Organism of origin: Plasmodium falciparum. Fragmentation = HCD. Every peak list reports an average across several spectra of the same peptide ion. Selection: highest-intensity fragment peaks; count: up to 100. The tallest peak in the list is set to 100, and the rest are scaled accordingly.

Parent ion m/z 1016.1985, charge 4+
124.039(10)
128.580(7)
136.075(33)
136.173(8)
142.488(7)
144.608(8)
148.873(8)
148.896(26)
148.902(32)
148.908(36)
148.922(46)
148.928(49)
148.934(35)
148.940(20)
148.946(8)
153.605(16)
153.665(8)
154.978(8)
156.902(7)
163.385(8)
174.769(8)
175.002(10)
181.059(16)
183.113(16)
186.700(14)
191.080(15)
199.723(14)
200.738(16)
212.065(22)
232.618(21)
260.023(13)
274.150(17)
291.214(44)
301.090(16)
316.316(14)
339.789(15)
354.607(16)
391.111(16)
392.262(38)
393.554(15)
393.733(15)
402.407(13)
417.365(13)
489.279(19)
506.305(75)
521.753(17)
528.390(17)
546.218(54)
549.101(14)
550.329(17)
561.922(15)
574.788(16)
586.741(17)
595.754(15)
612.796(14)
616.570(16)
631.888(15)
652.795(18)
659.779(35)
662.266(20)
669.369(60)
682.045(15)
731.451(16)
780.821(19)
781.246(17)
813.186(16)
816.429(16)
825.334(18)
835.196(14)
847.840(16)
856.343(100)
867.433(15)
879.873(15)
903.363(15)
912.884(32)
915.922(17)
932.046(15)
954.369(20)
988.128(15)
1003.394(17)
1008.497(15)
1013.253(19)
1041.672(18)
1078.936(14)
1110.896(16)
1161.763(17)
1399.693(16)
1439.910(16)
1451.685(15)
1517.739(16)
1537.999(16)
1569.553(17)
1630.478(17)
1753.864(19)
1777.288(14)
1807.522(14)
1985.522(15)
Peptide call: [iTRAQ4plex]-EC[Carbamidomethyl]NNYEHVQYDDILSGNNTYNNNDNTFYNTK[iTRAQ4plex] [probable]
Elemental formula: C167[13C]6H249N47[15N]2O63S
Intensity explained: 32%
Bonds covered: 14 of 30
Stretches of unproven order: C2-N4, Y10-D12, L14-T26
Peaks accounted for: 136.075 (immonium Y); 274.150 (b1); 291.214 (y1); 392.262 (y2); 489.279 (y3-NH3); 506.305 (y3); 546.218 (b7++); 586.741 (b8-H2O++); 595.754 (b8++); 659.779 (b9++); 662.266 (b4); 669.369 (y4); 816.429 (y5); 825.334 (b5); 856.343 (b12++); 912.884 (b13++); 954.369 (b6)